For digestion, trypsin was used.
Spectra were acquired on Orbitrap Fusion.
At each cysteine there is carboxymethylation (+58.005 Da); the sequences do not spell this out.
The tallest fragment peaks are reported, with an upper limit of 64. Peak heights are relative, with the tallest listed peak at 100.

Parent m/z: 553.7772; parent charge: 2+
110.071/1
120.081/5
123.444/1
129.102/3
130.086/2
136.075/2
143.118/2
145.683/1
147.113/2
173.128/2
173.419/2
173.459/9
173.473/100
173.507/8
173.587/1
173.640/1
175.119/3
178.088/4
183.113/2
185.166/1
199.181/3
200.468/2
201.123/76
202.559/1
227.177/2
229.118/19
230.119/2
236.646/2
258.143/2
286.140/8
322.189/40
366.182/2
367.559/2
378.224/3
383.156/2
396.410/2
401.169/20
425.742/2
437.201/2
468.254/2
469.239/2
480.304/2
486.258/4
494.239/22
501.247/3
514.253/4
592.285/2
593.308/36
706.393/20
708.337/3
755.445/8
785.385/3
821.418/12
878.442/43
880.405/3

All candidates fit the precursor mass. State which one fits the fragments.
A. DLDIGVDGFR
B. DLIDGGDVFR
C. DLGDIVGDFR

The answer is C, DLGDIVGDFR.

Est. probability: 0.99
Assigned peaks:
- a2, 201.123
- y8, 878.442
- y2, 322.189
- y5, 593.308
- y4, 494.239
- b4, 401.169
- y6, 706.393
- b2, 229.118
- y7, 821.418
- b3, 286.140
- imm(F), 120.081
- b5, 514.253
- a5, 486.258
- y1, 175.119
- b4-H2O, 383.156
- a3, 258.143